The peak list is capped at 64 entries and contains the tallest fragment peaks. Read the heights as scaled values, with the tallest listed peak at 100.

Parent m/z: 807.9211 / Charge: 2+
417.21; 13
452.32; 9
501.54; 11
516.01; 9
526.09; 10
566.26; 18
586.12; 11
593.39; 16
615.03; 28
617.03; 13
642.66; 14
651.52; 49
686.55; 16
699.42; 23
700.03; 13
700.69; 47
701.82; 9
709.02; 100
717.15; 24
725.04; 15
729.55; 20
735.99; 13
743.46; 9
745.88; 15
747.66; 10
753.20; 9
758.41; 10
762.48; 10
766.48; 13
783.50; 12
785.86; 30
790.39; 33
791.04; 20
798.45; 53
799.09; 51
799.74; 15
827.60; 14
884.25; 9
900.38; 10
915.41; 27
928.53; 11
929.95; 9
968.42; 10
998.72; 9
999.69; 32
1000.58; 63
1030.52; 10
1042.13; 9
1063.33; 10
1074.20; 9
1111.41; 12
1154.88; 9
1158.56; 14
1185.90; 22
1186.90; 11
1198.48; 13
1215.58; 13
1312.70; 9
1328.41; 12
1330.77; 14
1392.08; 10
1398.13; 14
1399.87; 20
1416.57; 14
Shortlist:
- VVDDWANDGWGLK[Label:13C(6)]K[Label:13C(6)] [0.99]
Formula: C61[13C]12H107N19O22
Error: +2.2 ppm
Measured neutral mass: 1613.828 Da
Identified fragments: 700.69 y6; 1000.58 y9; 651.52 y11²⁺; 1416.57 y12; 709.02 y12²⁺; 758.41 y13²⁺; 915.41 b8; 1158.56 b10; 1215.58 b11; 1328.41 b12; 1198.48 b11-NH3; 799.09 prec-H2O²⁺; 701.82 y6 iso1

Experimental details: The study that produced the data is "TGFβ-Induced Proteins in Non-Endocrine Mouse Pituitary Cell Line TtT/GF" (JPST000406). The sample under study is from Mus musculus. Experimental condition: strain: TtT/GF; material: cultured cells; silac mix: vehicle (light) and TGFβ (heavy); fraction: fraction 4. The digest was prepared with trypsin. These spectra were measured on LTQ Orbitrap. Expect fragment mass errors of up to 0.5 m/z.